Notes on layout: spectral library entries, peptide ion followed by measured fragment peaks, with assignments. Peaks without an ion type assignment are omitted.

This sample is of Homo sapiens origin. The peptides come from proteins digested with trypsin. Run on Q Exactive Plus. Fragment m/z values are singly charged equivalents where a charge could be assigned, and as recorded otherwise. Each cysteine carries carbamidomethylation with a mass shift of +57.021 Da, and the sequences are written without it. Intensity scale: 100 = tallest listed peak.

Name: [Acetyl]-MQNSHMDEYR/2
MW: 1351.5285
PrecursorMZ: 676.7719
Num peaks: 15
101.071 7 imm. Q
104.053 4 imm. M
110.072 3 imm. H
146.063 7 a1
175.119 5 y1
302.115 6 b2
338.180 17 y2
425.679 4 y6^2+
590.239 4 y9^2+
668.255 19 parent-NH3^2+
713.286 8 y5
850.341 11 y6
1051.427 7 y8
1161.461 34 y9-H2O
1352.518 100 parent
Chance of being right: 99%

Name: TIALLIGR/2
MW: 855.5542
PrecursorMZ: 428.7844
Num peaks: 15
157.133 3 int IA-CO
175.118 2 y1
185.128 2 int IA
187.144 85 a2
215.139 22 b2
232.140 3 y2
286.175 11 b3
298.212 3 int IAL
328.197 2 y3-NH3
345.224 8 y3
399.260 1 b4
458.307 18 y4
571.392 16 y5
642.429 100 y6
755.509 1 y7
Chance of being right: 99%

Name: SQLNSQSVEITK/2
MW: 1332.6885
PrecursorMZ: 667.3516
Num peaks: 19
129.103 7 y1-H2O
147.113 8 y1
188.104 2 a2
198.087 2 b2-H2O
199.072 4 b2-NH3
216.098 100 b2
248.161 11 y2
329.182 10 b3
361.246 4 y3
490.285 12 y4
550.801 2 y10-H2O^2+
559.801 2 y10^2+
676.385 14 y6
804.441 9 y7
891.479 34 y8
988.495 7 y9-NH3
1005.520 56 y9
1101.570 4 y10-NH3
1118.608 68 y10
Chance of being right: 99%

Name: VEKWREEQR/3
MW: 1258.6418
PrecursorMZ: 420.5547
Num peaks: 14
102.055 2 imm. E
175.119 2 y1
201.123 13 a2
229.118 6 b2
303.177 7 y2
414.881 1 parent-NH3^3+
571.790 4 y8-H2O^2+
717.362 2 y5
903.444 24 y6
1014.511 6 y7-NH3
1031.539 84 y7
1142.568 10 y8-H2O
1160.581 100 y8
1259.647 62 parent
Chance of being right: 99%